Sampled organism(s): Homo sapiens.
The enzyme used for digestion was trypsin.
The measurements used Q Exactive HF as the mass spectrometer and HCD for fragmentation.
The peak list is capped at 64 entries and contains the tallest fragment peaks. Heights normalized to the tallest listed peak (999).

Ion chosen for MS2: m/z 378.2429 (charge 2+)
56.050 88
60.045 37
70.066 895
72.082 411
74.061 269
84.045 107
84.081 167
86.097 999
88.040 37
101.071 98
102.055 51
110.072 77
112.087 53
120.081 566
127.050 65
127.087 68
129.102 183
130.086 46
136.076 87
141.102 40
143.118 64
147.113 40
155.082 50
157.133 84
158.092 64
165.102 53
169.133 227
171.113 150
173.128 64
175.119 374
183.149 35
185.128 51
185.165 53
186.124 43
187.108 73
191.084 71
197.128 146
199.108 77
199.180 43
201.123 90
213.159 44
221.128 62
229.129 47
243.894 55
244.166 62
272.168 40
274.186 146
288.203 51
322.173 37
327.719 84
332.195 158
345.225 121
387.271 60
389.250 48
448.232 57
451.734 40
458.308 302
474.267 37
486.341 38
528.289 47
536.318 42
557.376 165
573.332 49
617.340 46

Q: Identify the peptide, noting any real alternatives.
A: TPVLVAR
Estimated confidence: very strong
Other candidates: nothing close

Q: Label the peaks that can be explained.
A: y1 175.12 | y3 345.23 | y4 458.31 | y5 557.38 | y6^2 327.72 | b2 199.11 | y1-NH3 158.09 | y2-NH3 229.13 | a1 74.06 | a2 171.11 | PV-CO internal 169.13 | VL-CO internal 185.17 | PV internal 197.13 | VL internal 213.16 | imm. P 70.07 | imm. V 72.08 | imm. L/I 86.10 | imm. R-NH3 112.09

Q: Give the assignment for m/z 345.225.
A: m/z 345.225 is identified as y3, representing the last 3 residues (VAR), charge 1+.

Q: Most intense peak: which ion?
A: mz=86.097; ion=imm. L/I; description=the immonium ion of leucine or isoleucine